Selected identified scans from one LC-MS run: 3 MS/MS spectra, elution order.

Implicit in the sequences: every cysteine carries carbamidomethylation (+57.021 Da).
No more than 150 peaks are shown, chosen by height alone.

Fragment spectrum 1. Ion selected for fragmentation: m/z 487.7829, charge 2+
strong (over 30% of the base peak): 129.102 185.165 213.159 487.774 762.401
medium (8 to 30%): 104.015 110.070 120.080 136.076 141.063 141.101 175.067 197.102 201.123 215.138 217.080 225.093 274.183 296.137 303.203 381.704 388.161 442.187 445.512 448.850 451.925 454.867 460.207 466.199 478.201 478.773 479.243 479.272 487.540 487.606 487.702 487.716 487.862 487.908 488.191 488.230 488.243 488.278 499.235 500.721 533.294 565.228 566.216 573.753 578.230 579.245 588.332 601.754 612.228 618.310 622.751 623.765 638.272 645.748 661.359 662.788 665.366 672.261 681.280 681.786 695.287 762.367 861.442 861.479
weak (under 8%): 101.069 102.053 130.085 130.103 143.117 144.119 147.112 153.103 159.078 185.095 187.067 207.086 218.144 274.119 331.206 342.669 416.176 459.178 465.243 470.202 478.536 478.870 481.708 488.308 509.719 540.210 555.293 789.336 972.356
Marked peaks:
- 147.112: y1 +K
- 303.203: y3 +GV
- 533.294: y5 +TE
- 661.359: y6 +Q
- 762.401: y7 +T
- 381.704: y7²⁺
- 861.479: y8 +V
- 213.159: b2 +LV
- 129.102: y1-H2O
- 130.085: y1-NH3
- 185.165: a2
- 478.773: parent-H2O²⁺
- 416.176: QTEG internal
- 460.207: TQTE internal
- 479.272: parent-H2O²⁺ M+1
Candidates: {"LVTQTEGVK": "probable, 90%"}
Molecular formula: C42H75N11O15
Calculated mass: 973.5444 Da
Mass error: +7.0 ppm

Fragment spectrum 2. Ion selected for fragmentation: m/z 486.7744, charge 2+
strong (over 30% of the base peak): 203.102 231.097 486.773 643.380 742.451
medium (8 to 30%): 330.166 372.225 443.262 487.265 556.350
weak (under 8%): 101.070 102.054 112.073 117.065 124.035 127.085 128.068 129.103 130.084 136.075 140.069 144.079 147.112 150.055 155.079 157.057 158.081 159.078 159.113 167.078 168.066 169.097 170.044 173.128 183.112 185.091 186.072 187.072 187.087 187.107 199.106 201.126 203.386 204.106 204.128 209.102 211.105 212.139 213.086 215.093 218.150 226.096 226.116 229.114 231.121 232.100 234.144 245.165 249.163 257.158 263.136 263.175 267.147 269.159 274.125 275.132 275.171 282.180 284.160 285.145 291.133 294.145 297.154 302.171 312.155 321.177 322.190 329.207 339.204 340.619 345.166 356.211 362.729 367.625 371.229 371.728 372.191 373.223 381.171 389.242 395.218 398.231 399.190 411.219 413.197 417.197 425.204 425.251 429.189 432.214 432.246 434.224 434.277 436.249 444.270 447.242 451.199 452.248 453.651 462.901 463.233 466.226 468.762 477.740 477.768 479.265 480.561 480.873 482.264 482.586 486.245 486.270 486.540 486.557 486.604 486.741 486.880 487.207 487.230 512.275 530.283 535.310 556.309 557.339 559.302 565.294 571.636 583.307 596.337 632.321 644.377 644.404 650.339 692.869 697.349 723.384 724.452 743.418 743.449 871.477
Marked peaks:
- 147.112: y1 +K
- 218.150: y2 +A
- 275.171: y3 +G
- 372.225: y4 +P
- 443.262: y5 +A
- 556.350: y6 +I
- 643.380: y7 +S
- 322.190: y7²⁺
- 742.451: y8 +V
- 371.728: y8²⁺
- 871.477: y9 +E
- 436.249: y9²⁺
- 231.097: b2 +TE
- 330.166: b3 +V
- 417.197: b4 +S
- 530.283: b5 +I
- 129.103: y1-H2O
- 130.084: y1-NH3
- 201.126: y2-NH3
- 213.086: b2-H2O
- 312.155: b3-H2O
- 399.190: b4-H2O
- 512.275: b5-H2O
- 583.307: b6-H2O
- 203.102: a2
- 302.171: a3
- 477.768: parent-H2O²⁺
- 486.773: parent²⁺
- 159.113: VS-CO internal
- 169.097: AP internal
- 187.107: VS internal
- 282.180: IAP internal
- 297.154: APGA internal
- 339.204: IAPG internal
- 371.229: VSIA internal
- 102.054: E immonium
- 204.106: a2 M+1
- 232.100: b2 M+1
- 743.449: y8 M+1
Candidates: {"TEVSIAPGAK": "secure, 99%"}
Molecular formula: C42H73N11O15
Calculated mass: 971.5288 Da
Mass error: +5.6 ppm

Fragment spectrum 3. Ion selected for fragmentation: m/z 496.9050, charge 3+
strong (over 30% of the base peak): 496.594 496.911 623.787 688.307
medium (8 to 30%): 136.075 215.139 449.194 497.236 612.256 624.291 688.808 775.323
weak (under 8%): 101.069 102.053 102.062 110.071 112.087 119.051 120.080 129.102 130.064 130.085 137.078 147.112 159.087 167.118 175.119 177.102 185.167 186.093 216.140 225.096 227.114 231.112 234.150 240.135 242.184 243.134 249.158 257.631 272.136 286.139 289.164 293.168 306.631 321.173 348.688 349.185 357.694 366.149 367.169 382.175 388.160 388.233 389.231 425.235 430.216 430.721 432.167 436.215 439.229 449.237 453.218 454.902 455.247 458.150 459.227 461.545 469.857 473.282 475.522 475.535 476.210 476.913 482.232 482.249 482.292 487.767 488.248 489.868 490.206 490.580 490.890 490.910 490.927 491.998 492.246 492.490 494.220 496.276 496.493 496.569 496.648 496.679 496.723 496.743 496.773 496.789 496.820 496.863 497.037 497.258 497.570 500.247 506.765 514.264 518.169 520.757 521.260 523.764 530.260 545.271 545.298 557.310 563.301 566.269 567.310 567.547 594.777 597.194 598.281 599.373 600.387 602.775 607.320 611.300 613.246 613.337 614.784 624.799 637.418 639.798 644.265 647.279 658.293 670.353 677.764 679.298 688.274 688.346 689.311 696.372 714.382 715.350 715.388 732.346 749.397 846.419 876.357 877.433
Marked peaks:
- 175.119: y1 +R
- 289.164: y2 +N
- 449.194: y3 +C
- 225.096: y3²⁺
- 612.256: y4 +Y
- 306.631: y4²⁺
- 775.323: y5 +Y
- 388.160: y5²⁺
- 876.357: y6 +T
- 566.269: y8²⁺ +RV
- 623.787: y9²⁺ +D
- 688.307: y10²⁺ +E
- 243.134: b2 +LE
- 514.264: b4 +DR
- 257.631: b4²⁺
- 613.337: b5 +V
- 714.382: b6 +T
- 357.694: b6²⁺
- 877.433: b7 +Y
- 439.229: b7²⁺
- 520.757: b8²⁺ +Y
- 272.136: y2-NH3
- 432.167: y3-NH3
- 614.784: y9-H2O²⁺
- 679.298: y10-H2O²⁺
- 696.372: b6-H2O
- 348.688: b6-H2O²⁺
- 349.185: b6-NH3²⁺
- 430.216: b7-H2O²⁺
- 215.139: a2
- 490.890: parent-H2O³⁺
- 500.247: EDRV internal
- 112.087: R-NH3 immonium
- 136.075: Y immonium
- 137.078: Y immonium M+1
- 216.140: a2 M+1
- 430.721: b7-H2O²⁺ M+1
- 521.260: b8²⁺ M+1
- 624.291: y9²⁺ M+1
- 688.808: y10²⁺ M+1
- 689.311: y10²⁺ M+2
- 715.388: b6 M+1
Candidates: {"LEDRVTYYCNR": "secure, 99%"}
Molecular formula: C63H97N19O21S
Calculated mass: 1487.6827 Da
Mass error: +7.0 ppm

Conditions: enzyme=trypsin. Fragmentation was done with HCD.